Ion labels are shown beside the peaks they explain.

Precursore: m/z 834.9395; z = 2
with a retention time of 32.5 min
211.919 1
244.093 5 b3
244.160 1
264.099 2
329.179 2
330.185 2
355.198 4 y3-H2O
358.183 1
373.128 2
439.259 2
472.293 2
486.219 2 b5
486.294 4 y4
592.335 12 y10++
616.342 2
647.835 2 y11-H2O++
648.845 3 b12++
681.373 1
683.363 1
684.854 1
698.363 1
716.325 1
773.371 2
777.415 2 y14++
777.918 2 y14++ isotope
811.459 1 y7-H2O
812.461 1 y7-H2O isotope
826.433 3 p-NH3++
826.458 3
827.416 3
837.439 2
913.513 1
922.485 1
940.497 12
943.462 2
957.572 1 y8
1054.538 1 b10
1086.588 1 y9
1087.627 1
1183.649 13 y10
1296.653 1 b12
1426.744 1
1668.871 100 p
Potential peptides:
1. DAGLEPEKTLELEPK [0.99]
Calculated mass: 1667.8618 Da; Mass error: +1.6 ppm; Intensity explained: 75%; From protein: Transcriptional regulator, ArsR family (BruAb1_1446, Q57C58); Location: 289-303; Species: Brucella abortus; Neutral mass: 1667.864 Da

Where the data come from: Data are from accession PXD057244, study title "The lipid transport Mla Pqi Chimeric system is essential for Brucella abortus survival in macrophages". Taxonomy: Brucella abortus. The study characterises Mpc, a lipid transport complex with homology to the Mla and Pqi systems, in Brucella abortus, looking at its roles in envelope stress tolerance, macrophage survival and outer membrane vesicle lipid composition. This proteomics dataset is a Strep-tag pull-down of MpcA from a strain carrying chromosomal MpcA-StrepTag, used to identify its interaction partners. Sample details: material: cell lysate; extract: Strep-tag affinity pull-down of MpcA (MagStrep XT beads). Peptides were produced with trypsin as the protease. For these measurements the instrument was timsTOF Pro.